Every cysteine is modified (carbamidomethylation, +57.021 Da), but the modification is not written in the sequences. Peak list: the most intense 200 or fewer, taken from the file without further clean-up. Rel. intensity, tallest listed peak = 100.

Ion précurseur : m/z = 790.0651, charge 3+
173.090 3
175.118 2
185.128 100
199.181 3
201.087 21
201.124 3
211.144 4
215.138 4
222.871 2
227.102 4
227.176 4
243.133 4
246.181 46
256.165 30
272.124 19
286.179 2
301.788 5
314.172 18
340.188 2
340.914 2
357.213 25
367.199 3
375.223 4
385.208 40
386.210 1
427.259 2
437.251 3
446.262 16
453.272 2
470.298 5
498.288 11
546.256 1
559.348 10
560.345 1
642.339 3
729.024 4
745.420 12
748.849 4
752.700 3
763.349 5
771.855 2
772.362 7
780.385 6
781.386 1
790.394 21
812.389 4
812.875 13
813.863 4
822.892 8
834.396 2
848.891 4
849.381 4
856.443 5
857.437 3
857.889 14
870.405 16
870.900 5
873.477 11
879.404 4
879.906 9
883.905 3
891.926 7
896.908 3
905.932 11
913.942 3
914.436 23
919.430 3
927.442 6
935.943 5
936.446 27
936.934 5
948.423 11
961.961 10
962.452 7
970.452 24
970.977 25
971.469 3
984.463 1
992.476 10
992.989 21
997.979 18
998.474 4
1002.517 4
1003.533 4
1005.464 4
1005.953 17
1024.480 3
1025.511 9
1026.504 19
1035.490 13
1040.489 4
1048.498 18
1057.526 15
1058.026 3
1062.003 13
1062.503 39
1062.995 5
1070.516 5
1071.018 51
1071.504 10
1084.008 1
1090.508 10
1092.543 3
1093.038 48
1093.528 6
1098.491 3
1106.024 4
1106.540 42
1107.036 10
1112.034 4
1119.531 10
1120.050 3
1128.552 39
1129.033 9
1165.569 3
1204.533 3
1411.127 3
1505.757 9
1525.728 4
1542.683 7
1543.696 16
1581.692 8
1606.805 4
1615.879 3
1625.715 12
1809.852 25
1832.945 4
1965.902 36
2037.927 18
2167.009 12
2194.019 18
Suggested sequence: IAAEILNTPELYEQWLAEVK, carrying a potassium ion in place of a proton (+37.956 Da) at an undetermined site (probable, 90%)
Observed mass: 2367.173 Da
Fragment ions:
b_2 185.128
y_2 246.181
b_4 385.208
b_3 256.165
b_15 1809.852
y_3-H2O 357.213
internal AAE 272.124
internal AEI 314.172
y_17-NH3++ 1048.498
y_4 446.262
y_14-H2O++ 870.405
y_6 745.420
y_18-NH3 2167.009
y_7 873.477
b_5 498.288
y_19-NH3++ 1119.531
y_16++ 992.476
y_5 559.348
b_10 1090.508
y_15-NH3++ 927.442
y_7-NH3 856.443
a_5 470.298
y_15++ 935.943
y_14-H2O++ iso1 870.900
y_12-NH3++ 763.349
y_13-NH3++ 813.863
y_8 1002.517
y_3 375.223
y_14++ 879.404
y_12-NH3 1525.728
y_18++ 1092.543
y_9 1165.569
y_7++ 437.251
b_4-H2O 367.199
y_12++ 771.855
y_18-NH3++ 1084.008
b_4 iso1 386.210

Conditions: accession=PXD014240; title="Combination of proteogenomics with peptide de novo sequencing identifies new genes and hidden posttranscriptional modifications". The sample is from Sordaria macrospora. Recorded for this sample: strain: R19027 (wild type); genotype: wild type; genome: PRJNA391581; material: mycelium; time: 7 days; medium: BMM liquid medium; method: trypsin digestion, pH 8. The digestion used trypsin.